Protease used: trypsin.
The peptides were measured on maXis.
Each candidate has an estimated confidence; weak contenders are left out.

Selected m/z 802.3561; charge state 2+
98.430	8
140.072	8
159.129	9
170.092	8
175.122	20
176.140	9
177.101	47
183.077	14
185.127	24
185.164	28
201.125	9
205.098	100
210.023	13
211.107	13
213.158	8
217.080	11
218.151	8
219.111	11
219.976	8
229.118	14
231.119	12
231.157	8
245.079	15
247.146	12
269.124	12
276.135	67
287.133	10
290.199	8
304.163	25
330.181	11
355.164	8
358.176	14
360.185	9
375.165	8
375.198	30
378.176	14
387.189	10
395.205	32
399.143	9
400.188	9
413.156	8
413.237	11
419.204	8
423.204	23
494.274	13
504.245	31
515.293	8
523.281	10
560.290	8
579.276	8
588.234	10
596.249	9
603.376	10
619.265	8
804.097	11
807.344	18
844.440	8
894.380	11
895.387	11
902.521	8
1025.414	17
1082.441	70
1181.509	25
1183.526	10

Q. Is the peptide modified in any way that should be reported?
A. No, none to report.

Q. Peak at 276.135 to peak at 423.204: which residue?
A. Observed difference: 147.069. Matching residue: phenylalanine (F). Residue mass: 147.068.

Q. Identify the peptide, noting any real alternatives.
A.
* GFAFVGMSSTDEAER [high]

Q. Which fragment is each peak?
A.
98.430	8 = ?
140.072	8 = ?
159.129	9 = ?
170.092	8 = ?
175.122	20 = y1
176.140	9 = ?
177.101	47 = a2
183.077	14 = ?
185.127	24 = ?
185.164	28 = ?
201.125	9 = ?
205.098	100 = b2
210.023	13 = ?
211.107	13 = ?
213.158	8 = ?
217.080	11 = int. TD
218.151	8 = ?
219.111	11 = int. FA
219.976	8 = ?
229.118	14 = ?
231.119	12 = ?
231.157	8 = ?
245.079	15 = ?
247.146	12 = int. FV
269.124	12 = ?
276.135	67 = b3
287.133	10 = y2-NH3
290.199	8 = ?
304.163	25 = y2
330.181	11 = ?
355.164	8 = ?
358.176	14 = y3-NH3
360.185	9 = ?
375.165	8 = ?
375.198	30 = y3
378.176	14 = ?
387.189	10 = ?
395.205	32 = a4
399.143	9 = ?
400.188	9 = ?
413.156	8 = ?
413.237	11 = ?
419.204	8 = ?
423.204	23 = b4
494.274	13 = ?
504.245	31 = y4
515.293	8 = ?
523.281	10 = ?
560.290	8 = ?
579.276	8 = ?
588.234	10 = ?
596.249	9 = ?
603.376	10 = ?
619.265	8 = y5
804.097	11 = ?
807.344	18 = y7
844.440	8 = ?
894.380	11 = y8
895.387	11 = y8 iso1
902.521	8 = ?
1025.414	17 = y9
1082.441	70 = y10
1181.509	25 = y11
1183.526	10 = ?

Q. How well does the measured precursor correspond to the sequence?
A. Using the theoretical m/z of 802.3565, one obtains an error of -0.5 ppm.

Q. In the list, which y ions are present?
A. y1, y2, y3, y4, y5, y7, y8, y9, y10 and y11.

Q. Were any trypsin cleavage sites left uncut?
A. Missed cleavages: none.

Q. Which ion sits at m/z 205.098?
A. The peak at m/z 205.098 comes from b2, that is, the first 2 residues (GF), charge 1+.